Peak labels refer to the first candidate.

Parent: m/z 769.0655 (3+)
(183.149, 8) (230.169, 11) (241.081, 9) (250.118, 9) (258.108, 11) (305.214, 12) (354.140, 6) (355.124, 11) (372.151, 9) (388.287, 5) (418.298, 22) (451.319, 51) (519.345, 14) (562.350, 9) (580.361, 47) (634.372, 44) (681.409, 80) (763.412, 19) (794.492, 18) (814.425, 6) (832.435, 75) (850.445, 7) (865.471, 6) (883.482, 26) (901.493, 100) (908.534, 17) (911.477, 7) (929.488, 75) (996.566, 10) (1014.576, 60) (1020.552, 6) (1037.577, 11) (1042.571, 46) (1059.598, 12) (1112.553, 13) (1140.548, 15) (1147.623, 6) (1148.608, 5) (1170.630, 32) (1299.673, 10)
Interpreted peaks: 451.319 is y1+ +K[TMTpro], 580.361 is y2+ +E, 681.409 is y3+ +T, 794.492 is y4+ +L, 908.534 is y5+ +N, 1037.577 is y6+ +E, 418.298 is b1+ +[TMTpro]-L, 519.345 is b2+ +T, 634.372 is b3+ +D, 763.412 is b4+ +E, 1140.548 is b7+ +S[Phospho]PI, 562.350 is y2-H2O+, 1020.552 is y6-NH3+, 1147.623 is y7-H2O+, 1148.608 is y7-NH3+, 832.435 is b5-H3PO4+, 929.488 is b6-H3PO4+, 1042.571 is b7-H3PO4+, 1170.630 is b8-H3PO4+, 1299.673 is b9-H3PO4+, 1112.553 is a7+, 258.108 is int QE, 354.140 is int QEN-H2O, 372.151 is int QEN, 305.214 is tag ion
First choice: [TMTpro]-LTDES[Phospho]PIQENLTEK[TMTpro]
Assignment confidence: firm, 99%
Modifications: a TMTpro tag on the N-terminus, phosphorylation on S5 and a TMTpro tag on K14
Theoretical neutral mass: 2304.1747 Da
Share of listed intensity explained: 69%
Backbone bonds with an ion: 11 of 13
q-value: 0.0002
Protein: Telomere-associated protein RIF1 (Rif1, Q6PR54)
Taxon: Mus musculus
Order not fixed by the main ion series: S5-I7

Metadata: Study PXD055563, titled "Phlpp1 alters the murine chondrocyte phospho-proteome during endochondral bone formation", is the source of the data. Organism of origin: Mus musculus. Sample conditions: material: chondrocytes; extract: phosphopeptide enriched (Fe-NTA); fraction: 01. Proteins were digested with trypsin. The mass spectrometer used for acquisition was Orbitrap Fusion Lumos.